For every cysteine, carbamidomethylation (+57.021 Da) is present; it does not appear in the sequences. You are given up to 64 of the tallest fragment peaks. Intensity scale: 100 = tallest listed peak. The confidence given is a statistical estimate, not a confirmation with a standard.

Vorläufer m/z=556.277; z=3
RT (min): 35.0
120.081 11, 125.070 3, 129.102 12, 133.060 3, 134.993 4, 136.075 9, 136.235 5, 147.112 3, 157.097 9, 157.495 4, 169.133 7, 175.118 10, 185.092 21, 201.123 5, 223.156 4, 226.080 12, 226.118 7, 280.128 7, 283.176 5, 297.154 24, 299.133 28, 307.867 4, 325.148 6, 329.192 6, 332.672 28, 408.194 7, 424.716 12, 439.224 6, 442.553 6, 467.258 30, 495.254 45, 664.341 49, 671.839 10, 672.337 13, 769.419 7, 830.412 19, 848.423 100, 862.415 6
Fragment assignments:
175.12 → y1 +R
439.22 → y3 +TY
664.34 → y5 +PQ
332.67 → y5 2+
848.42 → y7 +PS
424.72 → y7 2+
671.84 → y13 2+
226.08 → b2 +(pyro)-QN
325.15 → b3 +V
830.41 → y7-H2O
297.15 → a3
157.10 → internal-PS-CO
185.09 → internal-PS
226.12 → internal-PQ
299.13 → internal-PSGG
495.25 → internal-PSGGPV
136.08 → imm. Y
672.34 → y13 2+ M+1
What it could be:
- (pyro)-QNVPSGGPVPSPQTYR	strong
PTMs: cyclisation to pyroglutamate on the N-terminus | Theoretical neutral mass: 1665.8111 Da | Cleavages seen: 6 of 15 | Protein: Protein PRRC2B (PRRC2B, Q5JSZ5) | Position in protein: 2143-2158 | Neutral mass: 1665.809 Da | Stretches of unproven order: Q1-N2, P4-V9, P10-S11, P12-Q13, T14-Y15

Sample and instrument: The biological source of the sample is Homo sapiens. Digestion of the proteins employed trypsin. Fragmentation was carried out by HCD.